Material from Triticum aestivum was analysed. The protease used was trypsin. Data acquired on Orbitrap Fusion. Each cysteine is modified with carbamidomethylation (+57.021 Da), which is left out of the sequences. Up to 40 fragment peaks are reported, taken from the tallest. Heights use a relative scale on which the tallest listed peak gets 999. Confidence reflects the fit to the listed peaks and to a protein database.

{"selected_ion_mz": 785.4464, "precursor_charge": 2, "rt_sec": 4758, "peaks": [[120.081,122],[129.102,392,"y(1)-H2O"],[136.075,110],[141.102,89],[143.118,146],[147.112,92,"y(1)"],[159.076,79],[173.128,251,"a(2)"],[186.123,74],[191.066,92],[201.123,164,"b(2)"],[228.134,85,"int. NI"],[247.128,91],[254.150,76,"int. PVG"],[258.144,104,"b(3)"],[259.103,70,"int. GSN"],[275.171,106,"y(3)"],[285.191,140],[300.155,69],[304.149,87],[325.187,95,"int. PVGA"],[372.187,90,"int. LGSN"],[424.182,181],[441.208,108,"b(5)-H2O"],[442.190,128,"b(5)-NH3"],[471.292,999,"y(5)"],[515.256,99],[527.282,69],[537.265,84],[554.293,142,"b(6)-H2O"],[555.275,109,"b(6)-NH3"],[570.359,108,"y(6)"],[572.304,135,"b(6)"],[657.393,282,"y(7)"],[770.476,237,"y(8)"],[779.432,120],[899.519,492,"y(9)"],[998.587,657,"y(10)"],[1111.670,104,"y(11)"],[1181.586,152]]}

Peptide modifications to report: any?
No modifications to list.

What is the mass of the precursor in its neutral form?
Mass (neutral) 1568.878 Da, computed as (m/z − 1.00728) × 2.

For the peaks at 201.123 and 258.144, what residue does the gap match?
gap=57.021; residue=glycine (G); residue mass=57.021

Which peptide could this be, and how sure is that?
{"SLGSNIVEISVPVGAK": 0.99}

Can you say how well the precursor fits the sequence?
Calculation gives m/z 785.4460, hence an error of +0.6 ppm.